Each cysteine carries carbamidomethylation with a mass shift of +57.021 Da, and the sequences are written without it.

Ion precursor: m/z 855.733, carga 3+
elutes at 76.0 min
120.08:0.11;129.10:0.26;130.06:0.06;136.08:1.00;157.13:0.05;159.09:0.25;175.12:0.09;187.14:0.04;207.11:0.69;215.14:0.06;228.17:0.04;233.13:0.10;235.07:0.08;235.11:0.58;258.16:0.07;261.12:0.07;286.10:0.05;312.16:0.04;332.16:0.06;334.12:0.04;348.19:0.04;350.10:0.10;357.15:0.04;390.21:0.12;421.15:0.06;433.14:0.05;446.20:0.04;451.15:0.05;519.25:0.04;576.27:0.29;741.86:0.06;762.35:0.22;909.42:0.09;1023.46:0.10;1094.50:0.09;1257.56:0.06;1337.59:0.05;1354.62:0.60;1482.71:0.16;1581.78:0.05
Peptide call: YALTDSM(+15.99)WVKPYANFWGETNR
Conf.: 0.99
Mods: oxidation on M7; Formula: C118H165N29O34S; Share of listed intensity explained: 90%; Cleavages seen: 14 of 20; Taxon: Treponema denticola
Peak assignments: imm(F) at 120.08; imm(Y) at 136.08; imm(W) at 159.09; y1+ at 175.12; internal LT-CO at 187.14; a2+ at 207.11; internal LT at 215.14; internal VK at 228.17; internal PY-CO at 233.13; internal SM(+15.99) at 235.07; b2+ at 235.11; internal PY at 261.12; internal PYA at 332.16; internal M(+15.99)W at 334.12; b3+ at 348.19; internal DSM(+15.99) at 350.10; y3+ at 390.21; internal SM(+15.99)W at 421.15; internal PYAN at 446.20; internal TDSM(+15.99) at 451.15; y4+ at 519.25; y5+ at 576.27; y12++ at 741.86; y6+ at 762.35; y7+ at 909.42; y8+ at 1023.46; y9+ at 1094.50; y10+ at 1257.56; y11-NH3+ at 1337.59; y11+ at 1354.62; y12+ at 1482.71; y13+ at 1581.78

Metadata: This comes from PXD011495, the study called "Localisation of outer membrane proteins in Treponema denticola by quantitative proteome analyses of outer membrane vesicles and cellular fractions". Sample origin: Treponema denticola ATCC 35405. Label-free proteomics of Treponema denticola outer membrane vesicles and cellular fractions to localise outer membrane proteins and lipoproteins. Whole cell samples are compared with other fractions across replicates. Digestion was done with trypsin. Instrument of acquisition: Q Exactive.